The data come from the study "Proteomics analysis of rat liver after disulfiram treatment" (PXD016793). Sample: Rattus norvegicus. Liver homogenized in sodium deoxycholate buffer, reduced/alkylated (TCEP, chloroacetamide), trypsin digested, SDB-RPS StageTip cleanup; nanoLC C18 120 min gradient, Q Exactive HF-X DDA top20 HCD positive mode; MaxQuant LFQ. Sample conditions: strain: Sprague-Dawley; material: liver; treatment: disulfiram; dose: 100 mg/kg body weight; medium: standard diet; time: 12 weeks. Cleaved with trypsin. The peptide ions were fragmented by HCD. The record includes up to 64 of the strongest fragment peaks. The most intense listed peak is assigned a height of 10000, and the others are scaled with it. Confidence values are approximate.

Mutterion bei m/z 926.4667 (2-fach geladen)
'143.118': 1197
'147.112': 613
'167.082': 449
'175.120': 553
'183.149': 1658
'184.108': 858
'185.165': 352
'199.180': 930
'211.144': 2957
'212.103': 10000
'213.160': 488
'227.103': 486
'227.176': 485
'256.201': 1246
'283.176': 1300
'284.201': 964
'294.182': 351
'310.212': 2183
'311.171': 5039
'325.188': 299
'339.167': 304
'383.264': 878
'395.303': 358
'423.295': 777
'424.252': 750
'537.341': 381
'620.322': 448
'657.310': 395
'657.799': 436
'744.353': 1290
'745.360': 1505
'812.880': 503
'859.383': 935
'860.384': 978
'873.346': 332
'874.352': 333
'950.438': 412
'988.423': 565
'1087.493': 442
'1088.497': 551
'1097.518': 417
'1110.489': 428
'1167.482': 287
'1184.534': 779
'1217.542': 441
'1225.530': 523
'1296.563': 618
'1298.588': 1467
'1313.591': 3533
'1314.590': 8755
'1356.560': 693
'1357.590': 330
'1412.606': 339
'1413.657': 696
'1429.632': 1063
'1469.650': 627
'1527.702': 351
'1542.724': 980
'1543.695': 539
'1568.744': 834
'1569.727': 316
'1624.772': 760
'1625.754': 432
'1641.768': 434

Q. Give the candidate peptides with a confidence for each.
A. {"PLVLMNSFNTDEDTKK": "99%"}

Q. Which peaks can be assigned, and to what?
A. 147.112 is y1+, 183.149 is a2+, 211.144 is b2+, 310.212 is b3+, 395.303 is a4+, 423.295 is b4+, 620.322 is y5+, 812.880 is y14-NH3++, 950.438 is y8+, 1097.518 is y9+, 1184.534 is y10+, 1298.588 is y11+, 1412.606 is y12-NH3+, 1429.632 is y12+, 1542.724 is y13+, 1624.772 is y14-NH3+, 1641.768 is y14+